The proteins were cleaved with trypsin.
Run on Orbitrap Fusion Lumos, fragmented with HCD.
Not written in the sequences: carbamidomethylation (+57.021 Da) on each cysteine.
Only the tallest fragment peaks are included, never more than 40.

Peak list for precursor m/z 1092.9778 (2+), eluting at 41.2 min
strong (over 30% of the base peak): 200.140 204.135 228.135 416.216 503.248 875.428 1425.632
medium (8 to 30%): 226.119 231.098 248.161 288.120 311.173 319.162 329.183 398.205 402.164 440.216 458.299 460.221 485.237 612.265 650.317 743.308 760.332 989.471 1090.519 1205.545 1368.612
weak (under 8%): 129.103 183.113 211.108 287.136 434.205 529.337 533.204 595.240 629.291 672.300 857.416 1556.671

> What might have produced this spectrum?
{"NLTEGNMGYDTNPQFSPDGK": "99%"}

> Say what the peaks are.
| m/z | ion |
|---|---|
| 204.135 | y_2 |
| 319.162 | y_3 |
| 416.216 | y_4 |
| 503.248 | y_5 |
| 650.317 | y_6 |
| 875.428 | y_8 |
| 989.471 | y_9 |
| 1090.519 | y_10 |
| 1205.545 | y_11 |
| 1368.612 | y_12 |
| 1425.632 | y_13 |
| 1556.671 | y_14 |
| 228.135 | b_2 |
| 329.183 | b_3 |
| 629.291 | b_6 |
| 760.332 | b_7 |
| 129.103 | y_1-H2O |
| 398.205 | y_4-H2O |
| 485.237 | y_5-H2O |
| 857.416 | y_8-H2O |
| 211.108 | b_2-NH3 |
| 311.173 | b_3-H2O |
| 440.216 | b_4-H2O |
| 612.265 | b_6-NH3 |
| 743.308 | b_7-NH3 |
| 200.140 | a_2 |
| 226.119 | internal-PQ |
| 231.098 | internal-TE |
| 288.120 | internal-TEG |
| 402.164 | internal-TEGN |
| 460.221 | internal-PQFS |
| 672.300 | internal-PQFSPD |

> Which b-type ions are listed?
b2, b3, b6 and b7.

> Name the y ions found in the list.
y2, y3, y4, y5, y6, y8, y9, y10, y11, y12, y13 and y14.